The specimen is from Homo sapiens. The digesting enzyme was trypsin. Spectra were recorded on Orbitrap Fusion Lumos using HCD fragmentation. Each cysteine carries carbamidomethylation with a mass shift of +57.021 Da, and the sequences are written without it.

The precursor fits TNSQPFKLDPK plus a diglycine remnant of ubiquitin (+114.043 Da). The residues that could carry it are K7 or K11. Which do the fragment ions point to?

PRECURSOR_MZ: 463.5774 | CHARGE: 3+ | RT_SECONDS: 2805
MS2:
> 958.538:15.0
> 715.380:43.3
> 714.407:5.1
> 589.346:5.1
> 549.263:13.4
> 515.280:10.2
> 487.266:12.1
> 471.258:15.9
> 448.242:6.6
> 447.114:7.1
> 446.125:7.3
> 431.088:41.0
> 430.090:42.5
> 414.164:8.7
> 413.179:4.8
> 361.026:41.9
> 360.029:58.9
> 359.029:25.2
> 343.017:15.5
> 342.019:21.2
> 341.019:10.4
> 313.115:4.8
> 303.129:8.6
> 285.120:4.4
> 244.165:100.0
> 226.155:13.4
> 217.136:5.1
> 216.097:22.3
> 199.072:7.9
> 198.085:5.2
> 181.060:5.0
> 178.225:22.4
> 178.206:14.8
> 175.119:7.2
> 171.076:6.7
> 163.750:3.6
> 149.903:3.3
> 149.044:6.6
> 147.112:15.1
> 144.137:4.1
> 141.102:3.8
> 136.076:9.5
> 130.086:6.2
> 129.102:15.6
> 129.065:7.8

K7 carries the modification: TNSQPFK[GG]LDPK. K7 accounts for y1 at 147.112 and y2 at 244.165, which K11 cannot do.

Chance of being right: 99%
Marked peaks: 129.10 (y1-H2O), 130.09 (y1-NH3), 147.11 (y1), 198.09 (b2-H2O), 199.07 (b2-NH3), 216.10 (b2), 226.16 (y2-H2O), 244.17 (y2), 285.12 (b3-H2O), 303.13 (b3), 413.18 (b4-H2O), 414.16 (b4-NH3), 471.26 (y7-NH3^2), 487.27 (internal PFK[GG]), 714.41 (y5), 715.38 (internal PFK[GG]LD), 958.54 (y7)